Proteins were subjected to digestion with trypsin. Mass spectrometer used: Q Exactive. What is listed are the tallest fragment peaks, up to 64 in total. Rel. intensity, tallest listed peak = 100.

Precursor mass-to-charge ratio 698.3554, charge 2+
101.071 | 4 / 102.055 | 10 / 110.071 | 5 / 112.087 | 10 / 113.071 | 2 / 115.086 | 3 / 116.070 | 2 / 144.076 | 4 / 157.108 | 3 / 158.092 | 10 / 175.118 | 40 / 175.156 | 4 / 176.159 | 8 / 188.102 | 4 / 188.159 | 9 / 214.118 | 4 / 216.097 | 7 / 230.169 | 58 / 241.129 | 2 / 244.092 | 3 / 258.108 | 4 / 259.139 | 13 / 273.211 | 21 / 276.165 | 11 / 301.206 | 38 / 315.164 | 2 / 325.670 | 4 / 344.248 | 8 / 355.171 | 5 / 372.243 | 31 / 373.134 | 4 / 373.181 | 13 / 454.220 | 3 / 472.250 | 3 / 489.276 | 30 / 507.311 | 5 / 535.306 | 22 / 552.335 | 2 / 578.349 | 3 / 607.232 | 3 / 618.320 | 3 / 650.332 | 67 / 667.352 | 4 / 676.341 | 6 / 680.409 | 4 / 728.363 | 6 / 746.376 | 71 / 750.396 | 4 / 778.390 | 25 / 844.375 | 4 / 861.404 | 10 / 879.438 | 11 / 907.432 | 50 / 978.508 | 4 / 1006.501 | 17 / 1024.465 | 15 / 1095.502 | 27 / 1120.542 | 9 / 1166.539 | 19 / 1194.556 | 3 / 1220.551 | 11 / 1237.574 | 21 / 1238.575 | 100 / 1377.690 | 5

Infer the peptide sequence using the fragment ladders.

Given a precursor m/z of 698.3554 and a charge of 2+, the neutral mass equals 1394.696 Da.

y series (read from the C-terminus; start 19.018, water plus a proton):
y1 175.118: +156.100 = R
y2 276.165: +101.047 = T
y4 489.276: +213.111 = possibly G + R, or N + V
y5 618.320: +129.044 = E
y6 746.376: +128.056 = Q
y7 861.404: +115.028 = D
y8 1024.465: +163.061 = Y
y9 1095.502: +71.037 = A
Remainder from the last y ion to MH+: 300.20 = A with the terminal +229.16

b ladder (N-terminus first), start = proton (1.007):
b1 301.206: +300.199 = A with the terminal +229.16
b2 372.243: +71.037 = A
b3 535.306: +163.063 = Y
b4 650.332: +115.026 = D
b5 778.390: +128.058 = Q
b6 907.432: +129.042 = E
b7 1006.501: +99.069 = V
b8 1120.542: +114.041 = N
What is left from the last b ion to MH+ less water: 257.15 = possibly R + T

The matched peptide reads [TMT6plex]-AAYDQEVNTR and has a calculated mass of 1394.699 Da.

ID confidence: 99%
Identified fragments:
* 101.071 = Q immonium
* 102.055 = E immonium
* 112.087 = R-NH3 immonium
* 157.108 = y1-H2O
* 158.092 = y1-NH3
* 175.118 = y1
* 188.102 = int(NT-CO)
* 214.118 = int(VN)
* 216.097 = int(NT)
* 230.169 = whole tag
* 244.092 = int(DQ)
* 258.108 = int(QE)
* 259.139 = y2-NH3
* 273.211 = a1
* 276.165 = y2
* 301.206 = b1
* 315.164 = int(VNT)
* 344.248 = a2
* 372.243 = b2
* 373.134 = int(DQE)
* 373.181 = y3-NH3
* 472.250 = y4-NH3
* 489.276 = y4
* 507.311 = a3
* 535.306 = b3
* 618.320 = y5
* 650.332 = b4
* 728.363 = y6-H2O
* 746.376 = y6
* 750.396 = a5
* 778.390 = b5
* 844.375 = y7-NH3
* 861.404 = y7
* 879.438 = a6
* 907.432 = b6
* 978.508 = a7
* 1006.501 = b7
* 1024.465 = y8
* 1095.502 = y9
* 1120.542 = b8